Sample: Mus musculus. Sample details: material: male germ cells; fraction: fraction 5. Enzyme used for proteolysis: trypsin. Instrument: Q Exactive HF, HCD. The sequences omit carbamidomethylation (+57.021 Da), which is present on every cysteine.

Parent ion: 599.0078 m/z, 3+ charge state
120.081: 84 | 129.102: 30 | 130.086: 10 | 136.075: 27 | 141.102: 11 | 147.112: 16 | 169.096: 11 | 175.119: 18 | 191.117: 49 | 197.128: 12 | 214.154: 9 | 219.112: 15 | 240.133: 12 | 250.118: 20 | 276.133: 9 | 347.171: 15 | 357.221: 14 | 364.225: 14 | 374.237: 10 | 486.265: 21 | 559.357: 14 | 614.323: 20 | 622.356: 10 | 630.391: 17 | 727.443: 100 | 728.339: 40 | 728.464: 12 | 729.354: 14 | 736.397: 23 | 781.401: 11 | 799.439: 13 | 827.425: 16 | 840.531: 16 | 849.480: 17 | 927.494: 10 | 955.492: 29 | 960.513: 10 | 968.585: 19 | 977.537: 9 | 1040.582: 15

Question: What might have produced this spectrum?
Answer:
  RSLEQNVQLPAALLSR	99%

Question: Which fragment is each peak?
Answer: 175.119 is y1 +R; 559.357 is y5; 630.391 is y6 +A; 727.443 is y7 +P; 364.225 is y7^2; 840.531 is y8 +L; 968.585 is y9 +Q; 357.221 is b3 +RSL; 486.265 is b4 +E; 614.323 is b5 +Q; 955.492 is b8 +NVQ; 927.494 is a8; 240.133 is internal PAA
Probable co-eluting peptide: AFQINTFNLK [z=2] - 147.112 is y1; 219.112 is b2; 347.171 is b3; 374.237 is y3; 622.356 is y5; 736.397 is y6; 849.480 is y7; 977.537 is y8